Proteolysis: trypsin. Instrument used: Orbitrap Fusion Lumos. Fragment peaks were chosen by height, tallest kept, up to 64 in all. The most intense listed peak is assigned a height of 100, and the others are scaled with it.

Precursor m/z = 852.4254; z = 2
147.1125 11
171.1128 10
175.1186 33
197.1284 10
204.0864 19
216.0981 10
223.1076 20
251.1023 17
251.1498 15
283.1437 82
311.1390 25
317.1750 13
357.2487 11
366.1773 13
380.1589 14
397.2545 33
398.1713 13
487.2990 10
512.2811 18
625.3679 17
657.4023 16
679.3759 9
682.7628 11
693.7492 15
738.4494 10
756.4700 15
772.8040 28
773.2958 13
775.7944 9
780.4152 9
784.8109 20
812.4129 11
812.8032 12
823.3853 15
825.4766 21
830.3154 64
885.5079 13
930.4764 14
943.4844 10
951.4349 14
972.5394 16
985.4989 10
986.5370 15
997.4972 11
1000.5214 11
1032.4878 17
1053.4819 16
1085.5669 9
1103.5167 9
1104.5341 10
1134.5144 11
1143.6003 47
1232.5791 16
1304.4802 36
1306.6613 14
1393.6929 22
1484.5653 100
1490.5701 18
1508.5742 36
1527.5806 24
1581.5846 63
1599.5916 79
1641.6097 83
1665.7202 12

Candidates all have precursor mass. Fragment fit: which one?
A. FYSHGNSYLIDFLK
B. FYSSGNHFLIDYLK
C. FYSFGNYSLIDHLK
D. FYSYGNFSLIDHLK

The answer is D, FYSYGNFSLIDHLK. How many b and y ions does each candidate match? 5 for A, 6 for B, 10 for C and 12 for D.

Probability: 0.99
Fragment assignments:
147.1125  y1
397.2545  y3
512.2811  y4
625.3679  y5
738.4494  y6
825.4766  y7
972.5394  y8
1143.6003  y10
1306.6613  y11
1393.6929  y12
311.1390  b2
398.1713  b3
380.1589  b3-H2O
283.1437  a2
366.1773  internal IDH